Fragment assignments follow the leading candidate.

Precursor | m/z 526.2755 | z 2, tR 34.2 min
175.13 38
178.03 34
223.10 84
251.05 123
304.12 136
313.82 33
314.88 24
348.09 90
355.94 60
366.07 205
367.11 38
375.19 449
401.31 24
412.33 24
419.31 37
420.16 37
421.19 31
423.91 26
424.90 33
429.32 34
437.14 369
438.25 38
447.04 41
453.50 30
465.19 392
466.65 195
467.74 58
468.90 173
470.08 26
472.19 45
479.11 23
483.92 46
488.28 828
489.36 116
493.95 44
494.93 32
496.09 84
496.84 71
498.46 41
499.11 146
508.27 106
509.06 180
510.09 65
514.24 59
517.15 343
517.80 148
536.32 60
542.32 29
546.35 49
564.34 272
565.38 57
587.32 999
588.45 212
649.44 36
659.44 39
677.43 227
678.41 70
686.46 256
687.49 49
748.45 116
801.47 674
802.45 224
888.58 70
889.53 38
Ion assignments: [(175.13, "y(1)"), (223.10, "a(2)"), (251.05, "b(2)"), (304.12, "y(2)"), (348.09, "b(3)-H2O"), (366.07, "b(3)"), (367.11, "b(3) 13C"), (375.19, "y(3)"), (401.31, "y(7) 2+"), (465.19, "b(4)"), (488.28, "y(4)"), (489.36, "y(4) 13C"), (517.15, "precursor-H2O 2+"), (546.35, "b(5)-H2O"), (564.34, "b(5)"), (565.38, "b(5) 13C"), (587.32, "y(5)"), (588.45, "y(5) 13C"), (677.43, "b(6)"), (678.41, "b(6) 13C"), (686.46, "y(6)"), (687.49, "y(6) 13C"), (748.45, "b(7)"), (801.47, "y(7)"), (802.45, "y(7) 13C"), (888.58, "y(8)"), (889.53, "y(8) 13C")]
Top hit: YSDVVLAER
Confidence: very high
Also possible: none found
PTMs: none; Chemical formula: C46H74N12O16; Mass error: +1.8 ppm; Matched intensity: 71%; Bond coverage: 8 of 8; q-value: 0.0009; Observed mass: 1050.536 Da

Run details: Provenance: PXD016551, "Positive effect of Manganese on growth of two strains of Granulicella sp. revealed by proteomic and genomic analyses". Species of origin: Granulicella sp. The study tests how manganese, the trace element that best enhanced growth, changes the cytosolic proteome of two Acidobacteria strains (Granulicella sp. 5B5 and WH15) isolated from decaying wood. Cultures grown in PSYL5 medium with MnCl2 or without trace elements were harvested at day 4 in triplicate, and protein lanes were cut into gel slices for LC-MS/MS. Cells bead-beaten in TE buffer, cytosolic proteins separated by SDS-PAGE, lanes cut into 10 slices, in-gel trypsin digestion; EASY-nLC II 76 min gradient, LTQ Orbitrap Velos, data-dependent top-20 CID, positive mode. The proteins had been digested by trypsin. Measured on LTQ Orbitrap Velos (CID). Fragment masses are of low resolution, good to about 0.5 m/z.